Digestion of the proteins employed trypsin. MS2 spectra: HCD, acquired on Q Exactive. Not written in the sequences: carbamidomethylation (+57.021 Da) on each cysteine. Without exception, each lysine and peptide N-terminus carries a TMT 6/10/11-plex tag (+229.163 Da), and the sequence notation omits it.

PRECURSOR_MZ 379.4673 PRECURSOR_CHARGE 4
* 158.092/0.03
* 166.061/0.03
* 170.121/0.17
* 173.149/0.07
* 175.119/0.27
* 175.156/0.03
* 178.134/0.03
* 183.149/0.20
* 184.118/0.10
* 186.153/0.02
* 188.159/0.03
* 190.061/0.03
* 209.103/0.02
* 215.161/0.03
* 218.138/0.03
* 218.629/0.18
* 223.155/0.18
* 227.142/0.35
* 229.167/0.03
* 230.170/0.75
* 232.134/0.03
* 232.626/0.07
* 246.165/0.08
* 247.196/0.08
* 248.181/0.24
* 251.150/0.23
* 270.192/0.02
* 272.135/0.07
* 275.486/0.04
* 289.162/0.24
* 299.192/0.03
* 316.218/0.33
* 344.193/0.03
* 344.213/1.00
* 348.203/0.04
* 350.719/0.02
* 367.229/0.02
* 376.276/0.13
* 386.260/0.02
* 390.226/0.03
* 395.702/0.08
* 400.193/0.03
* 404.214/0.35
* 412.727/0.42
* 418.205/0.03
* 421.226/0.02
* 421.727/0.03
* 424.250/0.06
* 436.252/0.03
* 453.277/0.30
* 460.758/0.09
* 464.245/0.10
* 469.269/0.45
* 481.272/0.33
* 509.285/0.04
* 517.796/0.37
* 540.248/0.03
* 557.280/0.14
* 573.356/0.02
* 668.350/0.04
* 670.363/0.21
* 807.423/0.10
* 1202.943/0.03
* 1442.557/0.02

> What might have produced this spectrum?
1) NHPLHIRENR 99%

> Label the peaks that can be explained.
y1-NH3 at 158.09 | y1 at 175.12 | LH-CO internal at 223.16 | whole tag at 230.17 | b2-H2O^2 at 232.13 | b2-NH3^2 at 232.63 | LH internal at 251.15 | IR internal at 270.19 | y2-NH3 at 272.14 | y6^3 at 275.49 | y2 at 289.16 | a1 at 316.22 | b1 at 344.21 | HPL internal at 348.20 | y3-H2O at 400.19 | y6-NH3^2 at 404.21 | y6^2 at 412.73 | y3 at 418.21 | a2 at 453.28 | y7-NH3^2 at 460.76 | b2-NH3 at 464.25 | y7^2 at 469.27 | b2 at 481.27 | y8-NH3^2 at 509.29 | y8^2 at 517.80 | y4-NH3 at 557.28 | y5-NH3 at 670.36 | y6-NH3 at 807.42

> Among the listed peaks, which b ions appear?
b1 and b2.

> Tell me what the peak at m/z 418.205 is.
That peak, m/z 418.205, is y3: the last 3 residues (ENR), charge 1+.

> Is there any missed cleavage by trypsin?
Missed cleavages: 1; C-terminal to R7.